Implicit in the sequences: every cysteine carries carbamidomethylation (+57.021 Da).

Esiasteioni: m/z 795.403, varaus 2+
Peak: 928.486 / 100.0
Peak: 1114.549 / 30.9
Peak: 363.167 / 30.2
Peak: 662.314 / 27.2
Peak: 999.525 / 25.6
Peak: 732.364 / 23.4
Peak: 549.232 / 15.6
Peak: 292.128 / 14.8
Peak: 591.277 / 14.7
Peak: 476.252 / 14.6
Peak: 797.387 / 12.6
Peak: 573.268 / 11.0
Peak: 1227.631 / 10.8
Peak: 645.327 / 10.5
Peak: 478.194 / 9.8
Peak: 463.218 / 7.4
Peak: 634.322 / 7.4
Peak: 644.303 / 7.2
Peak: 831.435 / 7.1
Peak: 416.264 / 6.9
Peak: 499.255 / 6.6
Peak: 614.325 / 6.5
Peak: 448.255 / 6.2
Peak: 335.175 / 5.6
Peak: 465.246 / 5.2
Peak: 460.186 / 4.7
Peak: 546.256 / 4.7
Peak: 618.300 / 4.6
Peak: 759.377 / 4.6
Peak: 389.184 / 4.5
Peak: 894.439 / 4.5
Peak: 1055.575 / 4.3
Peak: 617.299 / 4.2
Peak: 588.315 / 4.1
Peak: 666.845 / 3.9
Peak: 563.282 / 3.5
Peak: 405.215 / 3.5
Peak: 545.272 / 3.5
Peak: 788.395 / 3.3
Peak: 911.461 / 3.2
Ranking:
- GAYALDAPVSGGDIGAR, probability 99%
Elemental formula: C68H108N20O24 | Explained intensity: 80% | Precursor neutral mass: 1588.791 Da | Residues the ladder does not order: G1-Y3, G12-D13, I14-R17
Peak assignments:
Peak: 928.486 / 100.0 [y10+]
Peak: 1114.549 / 30.9 [y12+]
Peak: 363.167 / 30.2 [b4+]
Peak: 662.314 / 27.2 [b7+]
Peak: 999.525 / 25.6 [y11+]
Peak: 732.364 / 23.4 [y8+]
Peak: 549.232 / 15.6 [none]
Peak: 292.128 / 14.8 [b3+]
Peak: 591.277 / 14.7 [b6+]
Peak: 476.252 / 14.6 [b5+]
Peak: 797.387 / 12.6 [none]
Peak: 573.268 / 11.0 [b6-H2O+]
Peak: 1227.631 / 10.8 [y13+]
Peak: 645.327 / 10.5 [y7+]
Peak: 478.194 / 9.8 [none]
Peak: 463.218 / 7.4 [int YALD]
Peak: 634.322 / 7.4 [a7+]
Peak: 644.303 / 7.2 [b7-H2O+]
Peak: 831.435 / 7.1 [y9+]
Peak: 416.264 / 6.9 [y4+]
Peak: 499.255 / 6.6 [none]
Peak: 614.325 / 6.5 [y13++]
Peak: 448.255 / 6.2 [a5+]
Peak: 335.175 / 5.6 [a4+]
Peak: 465.246 / 5.2 [none]
Peak: 460.186 / 4.7 [none]
Peak: 546.256 / 4.7 [none]
Peak: 618.300 / 4.6 [none]
Peak: 759.377 / 4.6 [b8+]
Peak: 389.184 / 4.5 [none]
Peak: 894.439 / 4.5 [none]
Peak: 1055.575 / 4.3 [none]
Peak: 617.299 / 4.2 [none]
Peak: 588.315 / 4.1 [y6+]
Peak: 666.845 / 3.9 [none]
Peak: 563.282 / 3.5 [a6+]
Peak: 405.215 / 3.5 [none]
Peak: 545.272 / 3.5 [none]
Peak: 788.395 / 3.3 [none]
Peak: 911.461 / 3.2 [y10-NH3+]

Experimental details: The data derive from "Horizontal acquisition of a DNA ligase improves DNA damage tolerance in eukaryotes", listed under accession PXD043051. The origin of the sample is Adineta vaga. Sample details: material: whole animal soluble protein extract. Proteolysis: trypsin. The measurements were made on timsTOF Pro.